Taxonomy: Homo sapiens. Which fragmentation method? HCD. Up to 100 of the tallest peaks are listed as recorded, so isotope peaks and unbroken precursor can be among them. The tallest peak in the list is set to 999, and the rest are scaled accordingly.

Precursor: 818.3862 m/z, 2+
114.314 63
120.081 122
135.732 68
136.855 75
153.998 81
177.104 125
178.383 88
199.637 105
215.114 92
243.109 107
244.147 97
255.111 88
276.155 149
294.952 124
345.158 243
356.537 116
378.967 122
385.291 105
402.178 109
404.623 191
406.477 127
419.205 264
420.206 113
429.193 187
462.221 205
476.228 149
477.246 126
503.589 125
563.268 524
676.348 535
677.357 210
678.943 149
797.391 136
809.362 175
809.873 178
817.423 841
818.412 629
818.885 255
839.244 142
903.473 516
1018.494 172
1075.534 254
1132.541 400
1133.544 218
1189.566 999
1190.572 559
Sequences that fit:
  GFGGGAGGGDGGILTAN(deam)EK - confident
Modifications: deamidation on N17 | Mass error: +2.6 ppm | Organism: Homo sapiens | Neutral mass: 1634.758 Da | Order not fixed by the main ion series: G1-A6, G11-I13, A16-N17, E18-K19
Peak annotations: 1189.566 = y13+; 1190.572 = y13+ iso1; 676.348 = y6+; 563.268 = y5+; 903.473 = y9+; 1132.541 = y12+; 1075.534 = y11+; 1133.544 = y12+ iso1; 677.357 = y6+ iso1; 462.221 = y4+; 429.193 = b6-H2O+; 809.873 = p-NH3++; 809.362 = p-H2O++; 1018.494 = y10+; 276.155 = y2+; 177.104 = a2+; 120.081 = immonium F; 243.109 = internal GGGA